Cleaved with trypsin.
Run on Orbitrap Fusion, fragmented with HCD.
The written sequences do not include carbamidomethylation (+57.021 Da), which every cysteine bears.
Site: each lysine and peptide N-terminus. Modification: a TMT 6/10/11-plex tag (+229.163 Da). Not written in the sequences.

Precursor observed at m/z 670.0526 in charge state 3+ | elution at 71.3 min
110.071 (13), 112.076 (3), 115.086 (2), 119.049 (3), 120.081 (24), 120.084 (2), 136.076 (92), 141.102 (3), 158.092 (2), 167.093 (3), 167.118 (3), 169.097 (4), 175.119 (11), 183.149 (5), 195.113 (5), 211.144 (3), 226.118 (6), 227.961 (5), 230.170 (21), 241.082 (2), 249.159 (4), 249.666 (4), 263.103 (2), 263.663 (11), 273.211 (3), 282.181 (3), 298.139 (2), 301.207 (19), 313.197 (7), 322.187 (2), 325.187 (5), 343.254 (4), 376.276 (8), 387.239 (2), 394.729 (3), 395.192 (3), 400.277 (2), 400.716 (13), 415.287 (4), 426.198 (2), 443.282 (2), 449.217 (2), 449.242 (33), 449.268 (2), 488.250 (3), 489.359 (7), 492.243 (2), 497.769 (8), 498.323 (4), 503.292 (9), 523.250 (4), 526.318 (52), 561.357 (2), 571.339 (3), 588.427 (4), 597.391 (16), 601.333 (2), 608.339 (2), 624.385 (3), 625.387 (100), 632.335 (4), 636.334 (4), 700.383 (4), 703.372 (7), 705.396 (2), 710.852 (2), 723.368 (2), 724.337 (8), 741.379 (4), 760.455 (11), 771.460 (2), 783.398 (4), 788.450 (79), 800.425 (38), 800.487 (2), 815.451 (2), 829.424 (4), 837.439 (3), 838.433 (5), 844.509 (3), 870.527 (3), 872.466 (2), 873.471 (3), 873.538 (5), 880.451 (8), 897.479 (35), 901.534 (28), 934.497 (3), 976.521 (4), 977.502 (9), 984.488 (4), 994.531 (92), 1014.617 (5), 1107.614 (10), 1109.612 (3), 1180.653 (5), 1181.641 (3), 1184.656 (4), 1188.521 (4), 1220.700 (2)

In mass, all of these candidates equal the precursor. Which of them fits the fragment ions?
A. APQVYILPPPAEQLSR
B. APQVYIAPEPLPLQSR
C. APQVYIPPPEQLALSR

Choice A (APQVYILPPPAEQLSR).

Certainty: very high, 99%
Marked peaks: 136.08 (immonium Y), 141.10 (internal PA-CO), 158.09 (y1-NH3), 167.12 (internal PP-CO), 169.10 (internal PA), 175.12 (y1), 183.15 (internal LP-CO), 195.11 (internal PP), 211.14 (internal LP), 226.12 (internal PQ), 230.17 (intact tag), 273.21 (a1), 298.14 (internal PAE), 301.21 (b1), 325.19 (internal PQV), 395.19 (internal PPAE), 400.72 (y7++), 426.20 (internal PAEQ), 449.24 (y8++), 488.25 (internal PQVY), 492.24 (internal PPPAE), 497.77 (y9++), 498.32 (a3), 503.29 (y4), 523.25 (internal PPAEQ), 526.32 (b3), 597.39 (a4), 601.33 (internal PQVYI), 625.39 (b4), 632.34 (y5), 636.33 (internal PPAEQL), 703.37 (y6), 760.46 (a5), 783.40 (y7-NH3), 788.45 (b5), 800.43 (y7), 873.54 (a6), 880.45 (y8-NH3), 897.48 (y8), 901.53 (b6), 976.52 (y9-H2O), 977.50 (y9-NH3), 994.53 (y9), 1014.62 (b7), 1107.61 (y10), 1220.70 (y11)